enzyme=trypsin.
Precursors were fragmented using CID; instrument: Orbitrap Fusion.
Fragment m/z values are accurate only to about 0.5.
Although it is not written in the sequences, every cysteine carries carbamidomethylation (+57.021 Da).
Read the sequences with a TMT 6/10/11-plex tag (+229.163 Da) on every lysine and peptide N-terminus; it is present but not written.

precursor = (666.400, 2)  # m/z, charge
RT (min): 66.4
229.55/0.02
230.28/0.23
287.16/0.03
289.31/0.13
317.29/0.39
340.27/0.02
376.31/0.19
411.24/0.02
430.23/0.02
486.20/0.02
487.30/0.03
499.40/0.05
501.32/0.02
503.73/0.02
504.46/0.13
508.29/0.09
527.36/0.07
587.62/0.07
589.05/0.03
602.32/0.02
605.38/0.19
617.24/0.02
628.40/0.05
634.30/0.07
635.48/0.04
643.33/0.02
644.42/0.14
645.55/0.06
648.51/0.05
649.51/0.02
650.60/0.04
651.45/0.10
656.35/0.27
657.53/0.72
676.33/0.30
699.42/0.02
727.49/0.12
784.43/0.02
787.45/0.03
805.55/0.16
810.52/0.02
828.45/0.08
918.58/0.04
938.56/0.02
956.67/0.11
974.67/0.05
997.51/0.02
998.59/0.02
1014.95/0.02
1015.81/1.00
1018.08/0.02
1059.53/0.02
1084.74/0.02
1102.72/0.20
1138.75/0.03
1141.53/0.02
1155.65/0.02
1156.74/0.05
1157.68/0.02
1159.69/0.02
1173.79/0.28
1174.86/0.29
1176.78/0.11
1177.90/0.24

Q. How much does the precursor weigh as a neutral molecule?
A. 1330.785 Da, i.e. (m/z − 1.00728) × 2.

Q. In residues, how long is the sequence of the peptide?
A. It contains 8 residues.

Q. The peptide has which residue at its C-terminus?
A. It is lysine (K).

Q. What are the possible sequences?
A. SPLEATQK, very strong

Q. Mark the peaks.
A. y1 376.31, y2 504.46, y3 605.38, y4 676.33, y5 805.55, y6 918.58, y7 1015.81, y7++ 508.29, b1 317.29, b3 527.36, b4 656.35, b5 727.49, b6 828.45, b7 956.67, y2-NH3 487.30, y5-H2O 787.45, y7-NH3 998.59, b6-H2O 810.52, b7-H2O 938.56, a1 289.31, a3 499.40, a4 628.40, a5 699.42, precursor-H2O++ 657.53

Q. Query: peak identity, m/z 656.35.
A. The peak at m/z 656.35 is the ion b4, which here means the first 4 residues (SPLE), charge 1+.

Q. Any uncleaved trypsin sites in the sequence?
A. No, none.

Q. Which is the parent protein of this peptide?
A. Phospholipid-transporting ATPase (PAPYR_2665, A0ABQ8URX3), residues 160 to 167.